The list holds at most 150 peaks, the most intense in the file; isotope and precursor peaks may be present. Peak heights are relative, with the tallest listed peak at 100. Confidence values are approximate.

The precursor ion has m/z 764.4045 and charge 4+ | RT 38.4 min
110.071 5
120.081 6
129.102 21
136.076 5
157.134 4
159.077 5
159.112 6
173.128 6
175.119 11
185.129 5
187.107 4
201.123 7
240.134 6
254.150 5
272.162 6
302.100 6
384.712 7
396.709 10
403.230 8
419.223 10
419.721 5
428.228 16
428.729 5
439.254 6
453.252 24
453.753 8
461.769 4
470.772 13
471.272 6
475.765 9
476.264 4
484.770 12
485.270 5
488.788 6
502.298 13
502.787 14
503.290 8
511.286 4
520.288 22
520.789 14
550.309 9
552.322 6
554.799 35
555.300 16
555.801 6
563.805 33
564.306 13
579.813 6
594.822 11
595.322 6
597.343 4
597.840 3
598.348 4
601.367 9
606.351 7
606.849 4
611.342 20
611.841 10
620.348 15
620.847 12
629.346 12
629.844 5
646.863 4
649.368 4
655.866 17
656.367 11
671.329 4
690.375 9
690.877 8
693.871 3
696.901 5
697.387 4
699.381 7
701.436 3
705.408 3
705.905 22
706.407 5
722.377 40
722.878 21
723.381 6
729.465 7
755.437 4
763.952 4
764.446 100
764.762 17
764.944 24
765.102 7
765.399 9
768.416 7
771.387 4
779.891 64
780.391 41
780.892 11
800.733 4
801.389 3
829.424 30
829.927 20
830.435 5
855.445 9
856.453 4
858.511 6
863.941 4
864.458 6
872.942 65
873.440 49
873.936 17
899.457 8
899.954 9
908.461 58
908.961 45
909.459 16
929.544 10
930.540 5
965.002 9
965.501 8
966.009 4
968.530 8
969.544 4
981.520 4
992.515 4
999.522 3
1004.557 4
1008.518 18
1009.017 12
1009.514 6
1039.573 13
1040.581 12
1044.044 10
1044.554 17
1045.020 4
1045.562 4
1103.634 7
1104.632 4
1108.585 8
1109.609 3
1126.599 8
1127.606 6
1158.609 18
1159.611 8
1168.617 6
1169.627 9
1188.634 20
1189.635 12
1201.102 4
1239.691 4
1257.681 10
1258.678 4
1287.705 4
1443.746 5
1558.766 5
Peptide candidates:
* KNVAHFASIASLASVDGEVNDAEKVVLDR (confident, 99%)
Intensity explained: 71%
Bonds covered: 22 of 28
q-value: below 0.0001
Taxon: Cellulophaga lytica
Precursor neutral mass: 3053.589 Da
Residues the ladder does not order: K1-H5, N20-D21, L27-D28
Fragment annotation:
872.942  y(16) 2+
779.891  y(14) 2+
908.461  y(17) 2+
873.440  y(16) 2+ M+1
908.961  y(17) 2+ M+1
780.391  y(14) 2+ M+1
722.377  y(13) 2+
554.799  b(11)-H2O 2+
563.805  b(11) 2+
829.424  y(15) 2+
520.288  b(10) 2+
722.878  y(13) 2+ M+1
611.342  b(12)-H2O 2+
829.927  y(15) 2+ M+1
1158.609  y(10)
1008.518  y(19) 2+
655.866  b(13) 2+
873.936  y(16) 2+ M+2
1044.554  y(20) 2+ M+1
909.459  y(17) 2+ M+2
555.300  b(11)-H2O 2+ M+1
428.228  b(8) 2+
620.348  b(12) 2+
520.789  b(10) 2+ M+1
502.298  y(4)
564.306  b(11) 2+ M+1
1039.573  b(10)
629.346  y(11) 2+
484.770  b(9) 2+
620.847  b(12) 2+ M+1
1040.581  b(10) M+1
1009.017  y(19) 2+ M+1
656.367  b(13) 2+ M+1
175.119  y(1)
780.892  y(14) 2+ M+2
419.223  b(8)-H2O 2+
1044.044  y(20) 2+
929.544  y(8)
611.841  b(12)-H2O 2+ M+1
1257.681  y(11)
690.375  b(14)-H2O 2+
475.765  b(9)-H2O 2+
601.367  y(5)
855.445  b(8)
965.002  y(18) 2+
899.954  b(18) 2+ M+1
550.309  b(5)
899.457  b(18) 2+
968.530  b(9)
1159.611  y(10) M+1
690.877  b(14)-H2O 2+ M+1
1126.599  b(11)
965.501  y(18) 2+ M+1
1108.585  b(11)-H2O
403.230  y(3)
201.123  int SI
729.465  y(6)
699.381  b(14) 2+
384.712  b(7) 2+
768.416  b(7)
579.813  y(10) 2+
302.100  int DGE
723.381  y(13) 2+ M+2
120.081  immonium F
555.801  b(11)-H2O 2+ M+2
272.162  int ASI
159.112  int SV-CO
173.128  int SI-CO
1009.514  y(19) 2+ M+2
858.511  y(7)
1127.606  b(11) M+1
254.150  int ASI-H2O
629.844  y(11) 2+ M+1
110.071  immonium H
185.129  int IA
428.729  b(8) 2+ M+1
830.435  y(15) 2+ M+2
419.721  b(8)-H2O 2+ M+1
485.270  b(9) 2+ M+1
1558.766  y(14)
1443.746  y(13)
930.540  y(8) M+1
159.077  int AS
1258.678  y(11) M+1
697.387  b(6)
863.941  y(16)-H2O 2+
646.863  b(13)-H2O 2+
157.134  int IA-CO
476.264  b(9)-H2O 2+ M+1
187.107  int SV
856.453  b(8) M+1
966.009  y(18) 2+ M+2
511.286  b(10)-H2O 2+
1239.691  b(12)
999.522  y(19)-H2O 2+
693.871  y(12) 2+
Probable second peptide in the scan: DRVGHINLVVPVAHIWYFR, charge 3, m/z 764.43; its peaks: y(4) 671.329, y(7) 992.515, b(10) 1103.634, y(9) 1188.634, y(10) 1287.705

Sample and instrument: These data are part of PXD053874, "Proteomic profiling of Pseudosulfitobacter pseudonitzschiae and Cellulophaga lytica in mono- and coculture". Species in the dataset: Cellulophaga lytica and Pseudosulfitobacter pseudonitzschiae. Recorded for this sample: material: cells from agar colonies; medium: RMAR agar (1.2% agar). enzyme=trypsin. Which instrument and fragmentation? Orbitrap Exploris 480 and HCD.